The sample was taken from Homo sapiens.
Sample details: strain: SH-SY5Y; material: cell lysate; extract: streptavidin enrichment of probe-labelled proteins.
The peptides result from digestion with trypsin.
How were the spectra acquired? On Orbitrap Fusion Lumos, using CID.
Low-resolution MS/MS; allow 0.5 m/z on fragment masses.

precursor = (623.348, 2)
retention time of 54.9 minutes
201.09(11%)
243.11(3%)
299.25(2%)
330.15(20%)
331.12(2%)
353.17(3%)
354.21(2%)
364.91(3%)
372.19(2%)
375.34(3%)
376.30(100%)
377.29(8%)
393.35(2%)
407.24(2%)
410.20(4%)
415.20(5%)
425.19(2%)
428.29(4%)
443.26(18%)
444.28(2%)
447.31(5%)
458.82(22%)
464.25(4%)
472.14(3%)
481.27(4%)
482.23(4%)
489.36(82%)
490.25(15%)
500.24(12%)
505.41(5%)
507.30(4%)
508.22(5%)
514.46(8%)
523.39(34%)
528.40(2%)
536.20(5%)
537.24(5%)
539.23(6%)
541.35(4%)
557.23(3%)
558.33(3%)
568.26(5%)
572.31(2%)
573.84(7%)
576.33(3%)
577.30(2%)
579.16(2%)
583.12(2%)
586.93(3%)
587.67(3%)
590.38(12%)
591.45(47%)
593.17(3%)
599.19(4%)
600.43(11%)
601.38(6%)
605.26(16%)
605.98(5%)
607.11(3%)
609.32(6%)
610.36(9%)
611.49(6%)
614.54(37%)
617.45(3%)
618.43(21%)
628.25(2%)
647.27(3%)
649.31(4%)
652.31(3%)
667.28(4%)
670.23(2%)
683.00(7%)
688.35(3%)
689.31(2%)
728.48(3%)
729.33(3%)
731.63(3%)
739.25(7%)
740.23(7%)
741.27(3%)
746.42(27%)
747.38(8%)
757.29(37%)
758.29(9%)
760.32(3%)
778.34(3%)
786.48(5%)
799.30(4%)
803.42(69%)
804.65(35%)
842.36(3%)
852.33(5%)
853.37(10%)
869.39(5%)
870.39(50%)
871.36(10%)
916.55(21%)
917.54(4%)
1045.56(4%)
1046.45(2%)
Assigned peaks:
m/z 376.30: y1 +K(tmt)
m/z 489.36: y2 +L
m/z 618.43: y3 +E
m/z 746.42: y4 +Q
m/z 803.42: y5 +G
m/z 916.55: y6 +L
m/z 458.82: y6(2+)
m/z 1045.56: y7 +E
m/z 523.39: y7(2+)
m/z 201.09: b2 +AE
m/z 330.15: b3 +E
m/z 443.26: b4 +L
m/z 500.24: b5 +G
m/z 628.25: b6 +Q
m/z 757.29: b7 +E
m/z 870.39: b8 +L
m/z 600.43: y3-H2O
m/z 728.48: y4-H2O
m/z 786.48: y5-NH3
m/z 514.46: y7-H2O(2+)
m/z 425.19: b4-H2O
m/z 610.36: b6-H2O
m/z 853.37: b8-NH3
m/z 614.54: p-H2O(2+)
m/z 377.29: y1+i
m/z 444.28: b4+i
m/z 490.25: y2+i
m/z 747.38: y4+i
m/z 758.29: b7+i
m/z 871.36: b8+i
m/z 917.54: y6+i
m/z 1046.45: y7+i
Likeliest peptide: AEELGQELK(tmt) (99%)
Elemental formula: C51[13C]4H93N12[15N]O19 | Explained intensity: 66% | Bond coverage: 7 of 8